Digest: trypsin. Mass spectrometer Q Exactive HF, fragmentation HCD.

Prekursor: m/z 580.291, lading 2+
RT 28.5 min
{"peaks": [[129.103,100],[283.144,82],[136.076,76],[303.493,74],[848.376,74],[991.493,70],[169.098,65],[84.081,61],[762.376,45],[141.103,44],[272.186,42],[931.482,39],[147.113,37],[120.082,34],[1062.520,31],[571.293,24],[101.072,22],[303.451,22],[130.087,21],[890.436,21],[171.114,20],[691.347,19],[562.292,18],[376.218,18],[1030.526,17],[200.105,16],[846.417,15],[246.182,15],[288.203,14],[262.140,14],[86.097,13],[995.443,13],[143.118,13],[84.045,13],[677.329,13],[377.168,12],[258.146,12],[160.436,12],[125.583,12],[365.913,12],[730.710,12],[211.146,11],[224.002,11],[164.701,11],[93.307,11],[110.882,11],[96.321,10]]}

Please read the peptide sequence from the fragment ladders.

From precursor m/z 580.291 and charge 2+, the neutral mass comes to 1158.567 Da.

y ions, from the C-terminus, starting at water plus a proton (19.018):
y1 147.113: +128.095 = K
y3 376.218: +229.105 = a gap that fits Q + T (order open)
y4 562.292: +186.074 = W
y5 691.347: +129.055 = E
y6 762.376: +71.029 = A
y7 890.436: +128.060 = Q
y8 991.493: +101.057 = T
y9 1062.520: +71.027 = A
MH+ minus the last y ion: 97.05 = P

Result: PATQAEW<gap 229.105>K, incomplete where a mass is shown.

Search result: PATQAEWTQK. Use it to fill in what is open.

229.105: TQ, 229.106 by calculation
The whole peptide comes to 1158.567 Da, against 1158.567 measured.

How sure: 0.99
Explained peaks: 84.045 -> E-H2O immonium, 84.081 -> K-NH3 immonium, 101.072 -> Q immonium, 129.103 -> y1-H2O, 130.087 -> y1-NH3, 141.103 -> a2, 147.113 -> y1, 169.098 -> b2, 258.146 -> y2-NH3, 376.218 -> y3, 562.292 -> y4, 571.293 -> parent-H2O²⁺, 691.347 -> y5, 762.376 -> y6, 890.436 -> y7, 991.493 -> y8, 995.443 -> b9-H2O, 1062.520 -> y9